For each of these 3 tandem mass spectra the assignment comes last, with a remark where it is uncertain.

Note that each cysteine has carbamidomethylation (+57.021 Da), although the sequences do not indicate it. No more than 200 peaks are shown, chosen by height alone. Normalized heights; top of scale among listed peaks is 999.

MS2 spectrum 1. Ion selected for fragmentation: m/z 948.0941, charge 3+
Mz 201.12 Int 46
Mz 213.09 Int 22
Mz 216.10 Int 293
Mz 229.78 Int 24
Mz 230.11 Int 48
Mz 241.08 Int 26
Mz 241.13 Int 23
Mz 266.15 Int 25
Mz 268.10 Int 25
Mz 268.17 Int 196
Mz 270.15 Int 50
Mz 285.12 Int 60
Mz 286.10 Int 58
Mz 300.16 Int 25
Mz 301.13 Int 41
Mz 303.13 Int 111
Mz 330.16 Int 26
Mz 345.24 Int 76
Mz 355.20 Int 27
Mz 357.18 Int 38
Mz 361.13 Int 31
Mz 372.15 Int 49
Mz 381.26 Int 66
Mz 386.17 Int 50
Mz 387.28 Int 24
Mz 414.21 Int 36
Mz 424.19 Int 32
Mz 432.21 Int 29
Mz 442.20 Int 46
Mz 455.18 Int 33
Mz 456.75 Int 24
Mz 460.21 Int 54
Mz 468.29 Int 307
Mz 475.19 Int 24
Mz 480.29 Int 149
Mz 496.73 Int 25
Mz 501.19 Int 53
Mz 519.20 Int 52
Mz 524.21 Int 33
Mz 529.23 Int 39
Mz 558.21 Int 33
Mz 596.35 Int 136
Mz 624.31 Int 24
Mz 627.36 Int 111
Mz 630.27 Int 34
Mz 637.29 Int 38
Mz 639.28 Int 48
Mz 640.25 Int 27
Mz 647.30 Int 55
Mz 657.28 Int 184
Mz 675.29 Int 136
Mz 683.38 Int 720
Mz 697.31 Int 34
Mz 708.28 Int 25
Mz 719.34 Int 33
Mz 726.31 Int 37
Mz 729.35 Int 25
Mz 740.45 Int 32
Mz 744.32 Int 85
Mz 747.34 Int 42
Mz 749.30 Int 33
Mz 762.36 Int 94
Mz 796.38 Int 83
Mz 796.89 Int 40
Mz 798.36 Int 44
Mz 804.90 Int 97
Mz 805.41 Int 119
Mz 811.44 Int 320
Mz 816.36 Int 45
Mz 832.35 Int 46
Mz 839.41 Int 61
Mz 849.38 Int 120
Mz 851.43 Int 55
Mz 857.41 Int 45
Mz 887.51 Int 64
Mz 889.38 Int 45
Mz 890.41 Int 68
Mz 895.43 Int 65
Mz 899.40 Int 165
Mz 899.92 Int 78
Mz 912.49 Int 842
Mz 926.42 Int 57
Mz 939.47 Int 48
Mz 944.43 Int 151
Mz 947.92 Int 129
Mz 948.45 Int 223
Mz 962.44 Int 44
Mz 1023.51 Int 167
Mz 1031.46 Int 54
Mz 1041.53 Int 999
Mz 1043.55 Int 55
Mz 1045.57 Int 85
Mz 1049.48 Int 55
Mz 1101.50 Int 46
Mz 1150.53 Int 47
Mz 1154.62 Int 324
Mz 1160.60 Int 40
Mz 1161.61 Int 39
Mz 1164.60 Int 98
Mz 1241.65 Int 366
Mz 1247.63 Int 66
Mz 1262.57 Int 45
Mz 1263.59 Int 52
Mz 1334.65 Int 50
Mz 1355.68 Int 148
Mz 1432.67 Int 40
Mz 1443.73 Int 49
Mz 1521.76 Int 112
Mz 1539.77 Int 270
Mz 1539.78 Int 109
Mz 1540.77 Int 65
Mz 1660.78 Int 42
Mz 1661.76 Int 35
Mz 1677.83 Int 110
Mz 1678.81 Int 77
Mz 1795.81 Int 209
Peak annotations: y2 at 268.17 | y3 at 381.26 | y4 at 468.29 | y5 at 596.35 | y6 at 683.38 | y7 at 811.44 | y8 at 912.49 | y8^2 at 456.75 | y9 at 1041.53 | y10 at 1154.62 | y11 at 1241.65 | y12 at 1355.68 | y14 at 1539.77 | b2 at 216.10 | b3 at 303.13 | b5 at 519.20 | b7 at 675.29 | b10 at 962.44 | b11 at 1049.48 | y9-H2O at 1023.51 | y14-H2O at 1521.76 | y15-H3PO4^2 at 804.90 | b3-H2O at 285.12 | b3-NH3 at 286.10 | b4-H2O at 372.15 | b5-H2O at 501.19 | b6-H2O at 558.21 | b7-H2O at 657.28 | b8-H2O at 744.32 | b10-H2O at 944.43 | b11-H2O at 1031.46 | a7 at 647.30 | int(SL) at 201.12 | int(TQ) at 230.11 | int(SSEG) at 361.13 | int(PSNS) at 386.17 | y15-H3PO4^2 isotope at 805.41 | y14 isotope at 1540.77
First choice: SQSSEGVSSLSSS(+79.97)PSNSLETQSQSLSR(+6.02)
Confidence: 95%
From protein: Ubiquitin conjugation factor E4 B (UBE4B, O95155); Organism: Homo sapiens

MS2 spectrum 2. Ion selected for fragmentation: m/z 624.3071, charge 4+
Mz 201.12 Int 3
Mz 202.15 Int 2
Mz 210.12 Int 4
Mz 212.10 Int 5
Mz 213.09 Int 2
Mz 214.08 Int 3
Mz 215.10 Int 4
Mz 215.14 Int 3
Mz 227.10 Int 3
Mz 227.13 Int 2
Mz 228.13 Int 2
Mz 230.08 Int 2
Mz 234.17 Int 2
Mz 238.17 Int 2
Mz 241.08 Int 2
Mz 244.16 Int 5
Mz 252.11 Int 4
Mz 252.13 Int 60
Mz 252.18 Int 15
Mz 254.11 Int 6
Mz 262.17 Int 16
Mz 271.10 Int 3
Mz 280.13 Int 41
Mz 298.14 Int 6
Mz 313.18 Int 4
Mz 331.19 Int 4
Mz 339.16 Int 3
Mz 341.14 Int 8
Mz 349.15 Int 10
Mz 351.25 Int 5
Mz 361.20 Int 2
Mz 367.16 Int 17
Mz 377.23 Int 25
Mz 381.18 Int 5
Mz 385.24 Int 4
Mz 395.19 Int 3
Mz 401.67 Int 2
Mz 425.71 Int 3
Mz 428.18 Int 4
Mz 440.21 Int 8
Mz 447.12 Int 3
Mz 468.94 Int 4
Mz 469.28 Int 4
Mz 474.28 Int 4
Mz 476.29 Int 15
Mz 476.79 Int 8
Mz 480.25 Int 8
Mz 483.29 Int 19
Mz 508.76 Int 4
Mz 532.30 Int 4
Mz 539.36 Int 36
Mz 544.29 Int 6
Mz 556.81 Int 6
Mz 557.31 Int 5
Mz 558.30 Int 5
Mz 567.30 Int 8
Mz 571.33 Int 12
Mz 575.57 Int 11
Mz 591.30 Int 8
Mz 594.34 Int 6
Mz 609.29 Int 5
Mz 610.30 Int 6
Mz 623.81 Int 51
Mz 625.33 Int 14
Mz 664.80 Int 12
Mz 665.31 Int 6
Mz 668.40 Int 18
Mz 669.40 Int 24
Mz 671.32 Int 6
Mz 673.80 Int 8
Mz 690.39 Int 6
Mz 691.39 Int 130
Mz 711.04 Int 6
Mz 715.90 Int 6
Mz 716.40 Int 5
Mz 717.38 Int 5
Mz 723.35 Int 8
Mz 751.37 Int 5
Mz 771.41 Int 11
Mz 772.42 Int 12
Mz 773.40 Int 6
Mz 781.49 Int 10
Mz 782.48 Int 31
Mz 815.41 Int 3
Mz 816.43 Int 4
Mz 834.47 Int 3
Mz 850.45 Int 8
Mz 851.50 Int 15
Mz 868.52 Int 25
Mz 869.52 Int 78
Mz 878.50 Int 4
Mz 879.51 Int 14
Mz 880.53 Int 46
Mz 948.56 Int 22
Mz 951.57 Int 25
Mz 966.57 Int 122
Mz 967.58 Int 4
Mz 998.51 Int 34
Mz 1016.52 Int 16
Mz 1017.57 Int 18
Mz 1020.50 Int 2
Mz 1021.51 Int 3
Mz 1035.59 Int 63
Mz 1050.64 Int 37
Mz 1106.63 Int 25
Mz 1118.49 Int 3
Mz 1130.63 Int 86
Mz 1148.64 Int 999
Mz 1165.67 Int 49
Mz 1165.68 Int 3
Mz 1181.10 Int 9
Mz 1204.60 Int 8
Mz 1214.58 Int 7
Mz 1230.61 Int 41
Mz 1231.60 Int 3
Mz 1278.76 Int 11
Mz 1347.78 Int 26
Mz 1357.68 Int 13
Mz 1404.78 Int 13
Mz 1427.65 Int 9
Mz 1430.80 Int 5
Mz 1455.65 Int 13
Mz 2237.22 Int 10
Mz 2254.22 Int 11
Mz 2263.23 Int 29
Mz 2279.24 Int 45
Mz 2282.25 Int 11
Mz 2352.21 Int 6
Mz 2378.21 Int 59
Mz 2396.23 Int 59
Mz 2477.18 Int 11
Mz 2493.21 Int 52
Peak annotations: y2 at 252.18 | y3 at 351.25 | y5 at 594.34 | y6 at 691.39 | y8 at 880.53 | y9 at 951.57 | y9^2 at 476.29 | y10 at 1050.64 | y11 at 1165.67 | y12 at 1278.76 | b2 at 262.17 | y11-NH3 at 1148.64 | y13-H3PO4 at 1347.78 | b2-H2O at 244.16 | b3-H3PO4 at 331.19 | b6-H3PO4^2 at 361.20 | b6-NH3^2 at 401.67 | b7-H3PO4 at 850.45 | b9-H3PO4 at 1118.49 | b11-H3PO4^2 at 673.80 | b12-H3PO4^2 at 723.35 | a2 at 234.17 | int(VT) at 201.12 | int(PN) at 212.10 | int(DV) at 215.10 | int(VAG) at 228.13 | int(PNE) at 341.14 | int(PNEV) at 440.21
First choice: K(+4.03)ES(+79.97)K(+4.03)EEETS(+79.97)IDVAGK(+4.03)PNEVTK(+4.03)
Confidence: 55%
Alternative assignments: K(+4.03)ES(+79.97)K(+4.03)EEET(+79.97)SIDVAGK(+4.03)PNEVTK(+4.03) (confidence 20%); K(+4.03)ESK(+4.03)EEET(+79.97)S(+79.97)IDVAGK(+4.03)PNEVTK(+4.03) (confidence 15%)
From protein: Monocarboxylate transporter 1 (SLC16A1, P53985); Organism: Homo sapiens

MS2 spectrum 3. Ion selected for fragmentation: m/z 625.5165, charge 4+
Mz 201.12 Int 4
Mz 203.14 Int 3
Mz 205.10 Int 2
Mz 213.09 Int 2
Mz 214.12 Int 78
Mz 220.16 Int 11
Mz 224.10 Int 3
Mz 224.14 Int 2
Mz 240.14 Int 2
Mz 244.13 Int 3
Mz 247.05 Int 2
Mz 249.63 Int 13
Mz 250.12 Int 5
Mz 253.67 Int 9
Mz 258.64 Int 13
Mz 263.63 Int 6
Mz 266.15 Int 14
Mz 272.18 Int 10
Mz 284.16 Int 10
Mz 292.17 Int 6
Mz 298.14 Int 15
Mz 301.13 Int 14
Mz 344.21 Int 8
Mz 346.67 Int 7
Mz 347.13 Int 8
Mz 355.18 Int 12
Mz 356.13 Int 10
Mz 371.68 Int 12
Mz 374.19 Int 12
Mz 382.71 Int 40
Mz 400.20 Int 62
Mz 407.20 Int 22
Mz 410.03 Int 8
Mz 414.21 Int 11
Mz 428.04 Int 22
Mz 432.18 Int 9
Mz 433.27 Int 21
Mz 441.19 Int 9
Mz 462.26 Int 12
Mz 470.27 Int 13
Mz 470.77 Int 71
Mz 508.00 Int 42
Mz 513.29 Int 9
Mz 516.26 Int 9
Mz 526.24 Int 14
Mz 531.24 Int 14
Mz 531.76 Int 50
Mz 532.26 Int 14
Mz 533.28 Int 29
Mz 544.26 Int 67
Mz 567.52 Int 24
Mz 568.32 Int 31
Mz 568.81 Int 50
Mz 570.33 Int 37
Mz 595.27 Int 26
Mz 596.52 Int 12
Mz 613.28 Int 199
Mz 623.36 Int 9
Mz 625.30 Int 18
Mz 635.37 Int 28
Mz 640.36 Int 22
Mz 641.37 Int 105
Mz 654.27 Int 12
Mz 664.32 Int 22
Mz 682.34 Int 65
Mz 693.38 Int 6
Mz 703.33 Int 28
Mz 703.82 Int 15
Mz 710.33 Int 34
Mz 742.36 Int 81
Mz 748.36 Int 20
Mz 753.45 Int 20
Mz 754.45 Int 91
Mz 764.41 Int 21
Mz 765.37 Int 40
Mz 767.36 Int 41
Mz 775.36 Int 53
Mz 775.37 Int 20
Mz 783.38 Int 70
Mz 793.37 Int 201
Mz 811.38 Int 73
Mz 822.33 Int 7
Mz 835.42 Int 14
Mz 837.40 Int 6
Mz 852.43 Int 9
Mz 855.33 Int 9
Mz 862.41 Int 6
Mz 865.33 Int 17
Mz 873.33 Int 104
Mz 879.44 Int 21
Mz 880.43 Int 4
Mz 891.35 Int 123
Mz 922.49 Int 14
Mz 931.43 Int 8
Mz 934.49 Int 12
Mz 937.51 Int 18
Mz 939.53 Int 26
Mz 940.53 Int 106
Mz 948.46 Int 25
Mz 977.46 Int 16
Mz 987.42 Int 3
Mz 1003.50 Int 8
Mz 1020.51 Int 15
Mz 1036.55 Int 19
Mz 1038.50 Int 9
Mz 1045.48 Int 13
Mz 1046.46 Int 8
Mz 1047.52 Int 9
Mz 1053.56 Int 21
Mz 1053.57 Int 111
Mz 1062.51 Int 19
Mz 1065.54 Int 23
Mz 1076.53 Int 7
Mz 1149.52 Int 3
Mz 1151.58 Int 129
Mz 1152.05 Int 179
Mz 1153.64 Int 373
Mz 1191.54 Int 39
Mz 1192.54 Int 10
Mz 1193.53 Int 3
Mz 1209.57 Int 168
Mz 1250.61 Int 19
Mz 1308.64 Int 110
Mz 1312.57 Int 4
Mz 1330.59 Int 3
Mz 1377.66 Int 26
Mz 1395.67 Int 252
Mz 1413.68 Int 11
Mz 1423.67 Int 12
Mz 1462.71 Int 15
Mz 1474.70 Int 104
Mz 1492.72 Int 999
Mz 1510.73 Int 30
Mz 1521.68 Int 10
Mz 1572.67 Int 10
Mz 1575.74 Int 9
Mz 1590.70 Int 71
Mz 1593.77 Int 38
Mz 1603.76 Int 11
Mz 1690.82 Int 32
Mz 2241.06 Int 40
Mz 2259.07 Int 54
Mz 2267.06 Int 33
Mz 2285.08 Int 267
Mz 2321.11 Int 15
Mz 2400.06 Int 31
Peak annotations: y2 at 344.21 | y3^2 at 253.67 | y4 at 635.37 | y5 at 764.41 | y5^2 at 382.71 | y6 at 879.44 | y9^2 at 654.27 | y12 at 1590.70 | b2 at 292.17 | b3 at 407.20 | b4 at 544.26 | b5^2 at 356.13 | y6-NH3 at 862.41 | y7-H3PO4 at 948.46 | y8-H3PO4 at 1062.51 | y8-H3PO4^2 at 531.76 | y9-H3PO4 at 1209.57 | y10-H3PO4 at 1308.64 | y11-H3PO4 at 1395.67 | y12-H3PO4 at 1492.72 | y12-H2O at 1572.67 | y13-H3PO4 at 1593.77 | y14-H3PO4 at 1690.82 | b4-H2O at 526.24 | b4-H2O^2 at 263.63 | b5-H3PO4 at 613.28 | b5-H2O^2 at 347.13 | b6-H3PO4 at 710.33 | b7-H3PO4 at 811.38 | b7-H2O at 891.35 | a4 at 516.26 | y8-H3PO4^2 isotope at 532.26
First choice: ER(+6.02)DHS(+79.97)PTPSVFNS(+79.97)DEER(+6.02)YR(+6.02)
Confidence: 98%
From protein: Pre-mRNA 3'-end-processing factor FIP1 (FIP1L1, Q6UN15); Organism: Homo sapiens

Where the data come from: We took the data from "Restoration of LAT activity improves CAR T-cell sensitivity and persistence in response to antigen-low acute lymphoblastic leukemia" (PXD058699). Species: Homo sapiens. Proteins were digested with trypsin. The mass spectrometer used for acquisition was Q Exactive HF-X. These are deconvoluted peaks, so an ion of higher charge, the precursor included, can appear at its 1+ m/z.